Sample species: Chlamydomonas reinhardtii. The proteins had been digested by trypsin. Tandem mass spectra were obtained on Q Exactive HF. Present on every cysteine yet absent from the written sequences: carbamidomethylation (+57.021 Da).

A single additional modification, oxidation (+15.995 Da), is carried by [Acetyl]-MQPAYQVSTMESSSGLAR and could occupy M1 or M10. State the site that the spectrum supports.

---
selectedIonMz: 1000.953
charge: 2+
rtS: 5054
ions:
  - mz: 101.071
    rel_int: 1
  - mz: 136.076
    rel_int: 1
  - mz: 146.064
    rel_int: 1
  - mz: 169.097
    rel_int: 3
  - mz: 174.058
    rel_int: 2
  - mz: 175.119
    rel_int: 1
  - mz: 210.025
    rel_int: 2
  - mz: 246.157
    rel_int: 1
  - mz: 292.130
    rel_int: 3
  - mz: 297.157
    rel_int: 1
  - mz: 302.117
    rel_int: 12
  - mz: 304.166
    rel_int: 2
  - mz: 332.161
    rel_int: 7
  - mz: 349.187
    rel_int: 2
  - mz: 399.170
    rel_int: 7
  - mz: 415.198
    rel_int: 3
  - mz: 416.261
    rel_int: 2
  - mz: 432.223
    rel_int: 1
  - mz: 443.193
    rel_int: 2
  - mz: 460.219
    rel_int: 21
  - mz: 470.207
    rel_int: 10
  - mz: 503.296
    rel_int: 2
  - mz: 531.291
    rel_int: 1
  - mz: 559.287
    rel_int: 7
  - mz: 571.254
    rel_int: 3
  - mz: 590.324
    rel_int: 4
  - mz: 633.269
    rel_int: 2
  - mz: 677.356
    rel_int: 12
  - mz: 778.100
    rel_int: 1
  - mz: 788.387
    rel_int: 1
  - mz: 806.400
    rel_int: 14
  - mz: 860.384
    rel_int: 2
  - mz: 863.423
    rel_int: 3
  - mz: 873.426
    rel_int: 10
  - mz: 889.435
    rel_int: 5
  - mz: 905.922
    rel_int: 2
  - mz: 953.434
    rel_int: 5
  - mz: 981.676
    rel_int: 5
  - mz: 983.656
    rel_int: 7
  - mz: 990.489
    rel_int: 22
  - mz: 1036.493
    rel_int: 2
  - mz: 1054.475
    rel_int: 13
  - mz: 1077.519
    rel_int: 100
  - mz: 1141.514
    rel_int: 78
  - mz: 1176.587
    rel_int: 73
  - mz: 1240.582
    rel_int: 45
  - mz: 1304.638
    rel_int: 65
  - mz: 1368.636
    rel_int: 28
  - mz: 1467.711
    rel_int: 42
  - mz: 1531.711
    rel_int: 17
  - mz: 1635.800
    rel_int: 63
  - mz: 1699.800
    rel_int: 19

M10 accounts for y11 at 1141.514, y12 at 1240.582 and y13 at 1368.636, which M1 cannot do. With the modification at M10, the peptide reads [Acetyl]-MQPAYQVSTM[Oxidation]ESSSGLAR.

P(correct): 99%
Identified fragments: Q immonium 101.071, Y immonium 136.076, a1 146.064, b1 174.058, y1 175.119, y2 246.157, QPA internal 297.157, b2 302.117, PAY internal 332.161, b3 399.170, y4 416.261, QPAY internal 460.219, b4 470.207, y5 503.296, PAYQV internal 559.287, y11 2+ 571.254, y6 590.324, b5 633.269, y7 677.356, y8-H2O 788.387, y8 806.400, y9-CH4SO 889.435, y17-NH3 2+ 905.922, y9 953.434, y10-CH4SO 990.489, y10 1054.475, y11-CH4SO 1077.519, y11 1141.514, y12-CH4SO 1176.587, y12 1240.582, y13-CH4SO 1304.638, y13 1368.636, y14-CH4SO 1467.711, y14 1531.711, y16-CH4SO 1635.800, y16 1699.800